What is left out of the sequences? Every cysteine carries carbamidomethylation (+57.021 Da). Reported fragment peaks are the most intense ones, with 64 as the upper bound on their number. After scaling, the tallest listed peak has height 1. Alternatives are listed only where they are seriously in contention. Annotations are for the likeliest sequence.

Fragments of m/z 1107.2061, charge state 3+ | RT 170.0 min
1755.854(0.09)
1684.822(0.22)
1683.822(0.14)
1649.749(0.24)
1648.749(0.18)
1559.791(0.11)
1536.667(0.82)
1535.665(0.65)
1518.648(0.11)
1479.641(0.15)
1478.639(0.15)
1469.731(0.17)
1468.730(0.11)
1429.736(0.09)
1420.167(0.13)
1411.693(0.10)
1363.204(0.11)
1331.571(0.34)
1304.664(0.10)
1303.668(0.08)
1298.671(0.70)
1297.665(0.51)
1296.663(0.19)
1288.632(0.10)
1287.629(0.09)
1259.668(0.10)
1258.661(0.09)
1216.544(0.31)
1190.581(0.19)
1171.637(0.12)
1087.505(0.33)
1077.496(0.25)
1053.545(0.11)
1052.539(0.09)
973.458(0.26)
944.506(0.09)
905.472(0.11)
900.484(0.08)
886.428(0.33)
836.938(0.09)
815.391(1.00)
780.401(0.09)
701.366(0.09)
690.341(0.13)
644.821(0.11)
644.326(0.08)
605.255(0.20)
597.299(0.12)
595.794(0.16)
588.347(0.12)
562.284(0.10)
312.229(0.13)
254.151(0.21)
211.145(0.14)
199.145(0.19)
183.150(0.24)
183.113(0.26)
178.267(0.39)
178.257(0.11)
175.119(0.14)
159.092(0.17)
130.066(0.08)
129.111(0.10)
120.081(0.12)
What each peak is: 605.26: y5, 815.39: y7 +PI, 886.43: y8 +A, 973.46: y9 +S, 1087.51: y10 +N, 1216.54: y11 +E, 1331.57: y12 +D, 1478.64: y13 +F, 1535.67: y14 +G, 1648.75: y15 +L, 944.51: b9, 1171.64: b11 +VQ, 1258.66: b12 +S, 1052.54: b19^2+, 1518.65: y14-NH3, 183.11: b2-H2O, 254.15: b3-H2O, 562.28: PPHMV internal, 597.30: PIRDD internal, 690.34: PPHMVQ internal, 120.08: F immonium, 159.09: W immonium, 1259.67: b12 13C, 1479.64: y13 13C, 1536.67: y14 13C, 1649.75: y15 13C
Matches:
1) VTAPLPPHMVQSWNLLGFDENSAPIRDDEA, probability 90%
PTMs: none; Theoretical neutral mass: 3318.5979 Da; Explained intensity: 52%; Cleavages seen: 13 of 29; Measured neutral mass: 3318.596 Da; Residues whose order the peaks leave open: V1-M9, V10-Q11, W13-L15, P24-I25, R26-A30

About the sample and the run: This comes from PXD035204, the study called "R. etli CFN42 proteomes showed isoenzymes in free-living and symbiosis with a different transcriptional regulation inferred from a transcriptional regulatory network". The sample was taken from Rhizobium etli CFN 42. Cells lysed in urea/CHAPS, reduced, alkylated with IAA, ethanol-precipitated, lysines chemically acetylated, trypsin-digested, SDC removed; nano-LC-MS/MS on Orbitrap, MaxQuant label-free identification. Enzyme: trypsin. Acquired on LTQ with HCD.